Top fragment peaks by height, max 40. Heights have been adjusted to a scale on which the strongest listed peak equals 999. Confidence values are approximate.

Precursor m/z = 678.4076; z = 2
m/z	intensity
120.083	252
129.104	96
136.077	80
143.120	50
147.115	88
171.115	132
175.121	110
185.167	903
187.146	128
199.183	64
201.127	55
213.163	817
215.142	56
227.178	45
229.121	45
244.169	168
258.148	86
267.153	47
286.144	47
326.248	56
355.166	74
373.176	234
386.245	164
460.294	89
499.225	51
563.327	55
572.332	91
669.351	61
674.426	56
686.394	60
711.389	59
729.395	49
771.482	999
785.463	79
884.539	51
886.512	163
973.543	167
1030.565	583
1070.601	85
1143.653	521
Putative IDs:
1. LVLGSDPTLTAIR (very high)
Elemental formula: C60H106N16O19; Precursor mass error: +13.7 ppm; Cleavages seen: 8 of 12; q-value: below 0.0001
Assigned peaks:
| m/z | ion |
|---|---|
| 143.120 | internal-LG-CO |
| 171.115 | internal-LG |
| 175.121 | y1 |
| 185.167 | a2 |
| 187.146 | internal-TL-CO |
| 213.163 | b2 |
| 215.142 | internal-TL |
| 258.148 | internal-LGS |
| 326.248 | b3 |
| 373.176 | internal-LGSD |
| 386.245 | y7++ |
| 460.294 | y4 |
| 563.327 | y11-H2O++ |
| 572.332 | y11++ |
| 674.426 | y6 |
| 771.482 | y7 |
| 886.512 | y8 |
| 973.543 | y9 |
| 1030.565 | y10 |
| 1143.653 | y11 |

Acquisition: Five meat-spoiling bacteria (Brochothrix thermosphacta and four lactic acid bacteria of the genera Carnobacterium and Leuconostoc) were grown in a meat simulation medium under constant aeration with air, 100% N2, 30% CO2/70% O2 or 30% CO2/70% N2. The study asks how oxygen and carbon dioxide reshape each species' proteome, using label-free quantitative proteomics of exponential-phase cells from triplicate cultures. The sample: material: bacterial cells; medium: meat simulation medium; time: exponential growth phase. Proteolytic enzyme: trypsin. Note that the data were acquired on Q Exactive HF-X with HCD fragmentation.